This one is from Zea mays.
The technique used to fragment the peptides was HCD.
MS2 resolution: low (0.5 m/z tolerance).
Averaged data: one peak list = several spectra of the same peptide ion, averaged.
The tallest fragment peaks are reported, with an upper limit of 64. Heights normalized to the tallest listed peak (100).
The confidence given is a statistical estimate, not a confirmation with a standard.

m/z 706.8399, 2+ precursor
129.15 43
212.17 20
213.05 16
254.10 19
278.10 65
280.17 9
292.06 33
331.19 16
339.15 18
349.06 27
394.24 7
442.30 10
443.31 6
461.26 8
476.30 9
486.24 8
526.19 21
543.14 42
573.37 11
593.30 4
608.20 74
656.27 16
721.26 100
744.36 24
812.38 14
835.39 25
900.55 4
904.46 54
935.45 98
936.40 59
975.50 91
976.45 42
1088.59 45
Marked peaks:
mz,ion
278.10,y2
608.20,y5
721.26,y6
935.45,y8
129.15,y1-H2O
476.30,y4-H2O
461.26,b4-NH3
936.40,y8 M+1
Putative IDs:
1. EGYQTLLNTDMK 0.90
Modified residues: none; Elemental formula: C60H97N15O22S; Bonds covered: 4 of 11; Residues the ladder does not order: E1-Q4, T5-L6, N8-D10, M11-K12